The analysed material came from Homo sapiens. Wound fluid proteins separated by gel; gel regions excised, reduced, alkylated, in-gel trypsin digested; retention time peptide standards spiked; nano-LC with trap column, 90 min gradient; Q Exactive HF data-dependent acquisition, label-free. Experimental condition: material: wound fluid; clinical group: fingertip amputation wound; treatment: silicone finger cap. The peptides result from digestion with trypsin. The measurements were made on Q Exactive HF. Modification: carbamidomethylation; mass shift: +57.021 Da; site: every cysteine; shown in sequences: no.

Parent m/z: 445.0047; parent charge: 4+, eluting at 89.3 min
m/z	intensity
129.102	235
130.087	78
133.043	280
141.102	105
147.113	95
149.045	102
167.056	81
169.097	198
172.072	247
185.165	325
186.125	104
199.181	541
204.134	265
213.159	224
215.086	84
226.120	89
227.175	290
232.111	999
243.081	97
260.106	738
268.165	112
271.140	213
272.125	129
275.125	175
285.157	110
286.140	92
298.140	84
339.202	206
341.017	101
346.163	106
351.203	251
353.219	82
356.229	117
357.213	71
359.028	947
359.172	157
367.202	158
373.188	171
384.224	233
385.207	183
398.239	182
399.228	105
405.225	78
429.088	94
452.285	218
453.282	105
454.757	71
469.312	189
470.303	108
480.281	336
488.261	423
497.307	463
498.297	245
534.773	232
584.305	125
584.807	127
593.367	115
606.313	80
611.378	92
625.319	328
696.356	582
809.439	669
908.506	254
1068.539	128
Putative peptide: LLGNVLVCVLAHHFGK
Confidence: very high
Modified residues: only the fixed ones | Precursor error: +1.6 ppm | Intensity explained: 52% | Backbone bonds with an ion: 13 of 15 | Taxon: Homo sapiens | Observed mass: 1775.990 Da | Order taken from the database: G3-N4
Explained peaks:
* 809.439 = y7
* 696.356 = y6
* 199.181 = a2
* 497.307 = b5
* 488.261 = y4
* 480.281 = b5-NH3
* 625.319 = y5
* 227.175 = b2
* 133.043 = C(cam) immonium
* 204.134 = y2
* 908.506 = y8
* 351.203 = y3
* 129.102 = y1-H2O
* 384.224 = int. LGNV
* 534.773 = y9²⁺
* 271.140 = int. GNV
* 469.312 = a5
* 398.239 = b4
* 373.188 = int. LVC
* 359.172 = int. VCV
* 1068.539 = y9
* 584.807 = y10²⁺ M+1
* 584.305 = y10²⁺
* 593.367 = b6-NH3
* 285.157 = int. LGN
* 346.163 = int. AHH
* 186.125 = y2-H2O
* 147.113 = y1
* 405.225 = y7²⁺
* 130.087 = y1-NH3
* 454.757 = y8²⁺